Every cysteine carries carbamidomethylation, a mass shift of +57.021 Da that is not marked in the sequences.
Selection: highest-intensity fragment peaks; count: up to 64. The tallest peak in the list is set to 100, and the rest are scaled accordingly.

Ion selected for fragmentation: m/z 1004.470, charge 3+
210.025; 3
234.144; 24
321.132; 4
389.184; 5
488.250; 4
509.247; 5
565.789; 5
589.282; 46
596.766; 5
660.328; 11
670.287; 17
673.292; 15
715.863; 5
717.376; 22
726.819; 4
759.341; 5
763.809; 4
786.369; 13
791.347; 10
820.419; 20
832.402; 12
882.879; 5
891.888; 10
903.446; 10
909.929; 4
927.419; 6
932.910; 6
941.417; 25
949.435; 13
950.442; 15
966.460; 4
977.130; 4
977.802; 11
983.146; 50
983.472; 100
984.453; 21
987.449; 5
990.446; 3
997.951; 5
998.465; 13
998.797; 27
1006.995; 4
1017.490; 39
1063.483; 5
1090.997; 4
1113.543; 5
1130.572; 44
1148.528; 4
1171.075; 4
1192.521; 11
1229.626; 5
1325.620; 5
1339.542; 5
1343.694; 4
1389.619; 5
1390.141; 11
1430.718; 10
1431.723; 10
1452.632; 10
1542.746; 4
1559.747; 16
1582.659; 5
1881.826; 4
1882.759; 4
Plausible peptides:
1. TREGNDLYNEM[Oxidation]IESNVINADKPEESK [0.99]
Molecular formula: C124H199N35O50S
Protein: ATP synthase subunit beta (atpD, P26527)
Position in protein: 196-221
Neutral mass: 3010.388 Da
Order taken from the database: T1-D6, P22-E24, S25-K26
Interpreted peaks: 234.144 y2; 509.247 y9^2+; 565.789 y10^2+; 589.282 y5; 596.766 b10^2+; 670.287 b11^2+; 673.292 b6; 715.863 y13^2+; 717.376 y6; 726.819 b12^2+; 786.369 b7; 791.347 b13^2+; 832.402 y7; 882.879 b15-H2O^2+; 891.888 b15^2+; 903.446 y8; 932.910 b16-NH3^2+; 941.417 b16^2+; 949.435 b8; 950.442 b8 iso1; 966.460 y17-NH3^2+; 997.951 b17^2+; 998.465 parent-H2O^3+; 998.797 parent-NH3^3+; 1017.490 y9; 1063.483 b9; 1113.543 y10-NH3; 1130.572 y10; 1192.521 b10; 1229.626 y11; 1339.542 b11; 1343.694 y12; 1389.619 b24^2+; 1430.718 y13; 1431.723 y13 iso1; 1452.632 b12; 1542.746 y14-NH3; 1559.747 y14; 1881.826 b16

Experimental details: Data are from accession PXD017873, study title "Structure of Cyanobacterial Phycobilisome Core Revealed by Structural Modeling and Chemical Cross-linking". Source species: Synechocystis sp. PCC 6803 substr. GT-S. Sample details: treatment: BS3 chemical cross-linking. The proteins had been digested by trypsin. MS instrument: Q Exactive HF.